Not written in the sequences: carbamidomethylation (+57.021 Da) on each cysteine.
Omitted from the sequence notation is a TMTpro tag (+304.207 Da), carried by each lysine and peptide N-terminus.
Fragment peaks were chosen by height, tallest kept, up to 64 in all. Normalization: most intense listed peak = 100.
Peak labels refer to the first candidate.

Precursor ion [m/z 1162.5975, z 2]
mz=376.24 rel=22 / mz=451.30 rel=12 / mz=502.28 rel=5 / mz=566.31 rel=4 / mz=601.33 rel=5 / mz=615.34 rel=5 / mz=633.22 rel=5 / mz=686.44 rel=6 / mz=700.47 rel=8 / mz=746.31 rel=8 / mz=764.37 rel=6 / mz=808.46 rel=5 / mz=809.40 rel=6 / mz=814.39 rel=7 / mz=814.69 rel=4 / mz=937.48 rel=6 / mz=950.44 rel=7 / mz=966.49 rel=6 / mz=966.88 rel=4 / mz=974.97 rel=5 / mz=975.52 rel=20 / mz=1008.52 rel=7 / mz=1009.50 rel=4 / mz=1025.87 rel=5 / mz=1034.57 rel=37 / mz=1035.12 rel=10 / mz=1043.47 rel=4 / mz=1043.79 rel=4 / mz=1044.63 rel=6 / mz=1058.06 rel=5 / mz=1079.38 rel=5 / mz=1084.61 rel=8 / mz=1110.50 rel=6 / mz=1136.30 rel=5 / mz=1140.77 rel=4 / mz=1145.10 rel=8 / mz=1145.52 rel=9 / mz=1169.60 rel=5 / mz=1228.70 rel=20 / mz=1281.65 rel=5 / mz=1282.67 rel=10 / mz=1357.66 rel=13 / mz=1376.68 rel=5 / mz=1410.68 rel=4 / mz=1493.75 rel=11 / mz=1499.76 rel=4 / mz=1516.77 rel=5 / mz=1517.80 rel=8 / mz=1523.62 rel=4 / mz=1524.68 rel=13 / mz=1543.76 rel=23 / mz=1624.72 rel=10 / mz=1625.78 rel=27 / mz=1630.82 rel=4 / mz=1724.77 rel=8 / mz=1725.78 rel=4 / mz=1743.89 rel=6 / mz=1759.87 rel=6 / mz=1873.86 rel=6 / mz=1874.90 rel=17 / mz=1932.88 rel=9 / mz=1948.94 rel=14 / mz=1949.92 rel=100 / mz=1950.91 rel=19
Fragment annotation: {"451.30": "y3 +LYR", "566.31": "y4 +D", "808.46": "y6 +IE", "937.48": "y7 +E", "1008.52": "y8 +A", "1281.65": "y10 +LC", "1523.62": "y12 +NQ", "1624.72": "y13 +T", "1948.94": "y16 +PQV", "974.97": "y16 2+", "376.24": "b1 +A", "601.33": "b3 +PQ", "700.47": "b4 +V", "1043.47": "b7 +TNQ", "1516.77": "b11", "1873.86": "b14 +IED", "1499.76": "b11-NH3", "1009.50": "y8 iso1"}
Call: APQVTNQLCAEIEDLYR (0.98)
PTMs: only the fixed ones
Formula: C94[13C]7H163N25[15N]2O33S
Theoretical neutral mass: 2323.1803 Da
Mass error: +0.1 ppm
Intensity explained: 20%
From protein: Uncharacterized protein (KY5_0905c, A0A291Q325)
Protein positions: 362-378
Taxon: Streptomyces formicae

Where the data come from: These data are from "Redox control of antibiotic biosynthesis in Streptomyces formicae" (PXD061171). Organism(s): Streptomyces formicae. Conditions of this sample: material: whole-cell biomass; medium: SFM agar; time: 5 days growth. Digestion of the proteins employed trypsin. Mass spectrometer Orbitrap Eclipse, fragmentation CID. Low-resolution MS/MS; allow 0.5 m/z on fragment masses.